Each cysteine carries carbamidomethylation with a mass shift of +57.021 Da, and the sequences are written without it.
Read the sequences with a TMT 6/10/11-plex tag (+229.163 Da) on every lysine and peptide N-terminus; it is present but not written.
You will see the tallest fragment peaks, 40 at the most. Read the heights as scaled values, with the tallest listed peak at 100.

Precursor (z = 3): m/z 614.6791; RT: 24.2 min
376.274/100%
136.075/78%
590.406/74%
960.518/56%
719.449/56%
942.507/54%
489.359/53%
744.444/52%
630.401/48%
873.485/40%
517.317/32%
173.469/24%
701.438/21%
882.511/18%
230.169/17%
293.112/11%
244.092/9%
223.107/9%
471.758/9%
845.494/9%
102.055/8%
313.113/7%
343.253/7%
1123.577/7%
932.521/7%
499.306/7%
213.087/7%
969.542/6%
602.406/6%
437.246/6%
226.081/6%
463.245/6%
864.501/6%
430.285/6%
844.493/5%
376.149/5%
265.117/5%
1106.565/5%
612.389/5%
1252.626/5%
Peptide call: ISSLNESYETLK, almost certain
Elemental formula: C76[13C]8H138N16[15N]2O27
Bond coverage: 11 of 11
Taxon: Chaetomium thermophilum
Observed mass: 1841.015 Da
Matched peaks:
376.274/100% = y1
136.075/78% = imm. Y
590.406/74% = y3
960.518/56% = b7
719.449/56% = y4
942.507/54% = b7-H2O
489.359/53% = y2
744.444/52% = b5
630.401/48% = b4
873.485/40% = b6
517.317/32% = b3
173.469/24% = ?
701.438/21% = y4-H2O
882.511/18% = y5
230.169/17% = cleaved tag
293.112/11% = int YE
244.092/9% = int NE
223.107/9% = ?
471.758/9% = ?
845.494/9% = a6
102.055/8% = imm. E
313.113/7% = ?
343.253/7% = b1
1123.577/7% = b8
932.521/7% = a7
499.306/7% = b3-H2O
213.087/7% = ?
969.542/6% = y6
602.406/6% = a4
437.246/6% = ?
226.081/6% = int NE-H2O
463.245/6% = ?
864.501/6% = y5-H2O
430.285/6% = b2
844.493/5% = ?
376.149/5% = ?
265.117/5% = int YE-CO
1106.565/5% = ?
612.389/5% = b4-H2O
1252.626/5% = b9

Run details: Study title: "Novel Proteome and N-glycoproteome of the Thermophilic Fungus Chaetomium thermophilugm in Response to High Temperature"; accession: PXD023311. The sample originates from Thermochaetoides thermophila. Recorded for this sample: strain: CGMCC 3.17990; material: mycelium; medium: CCM medium; time: 3 days growth; temperature: 30, 50 and 55 °C mixed in one TMT set; fraction: 2. Digestion protease: trypsin. The spectra come from Q Exactive Plus, and fragmentation was by HCD.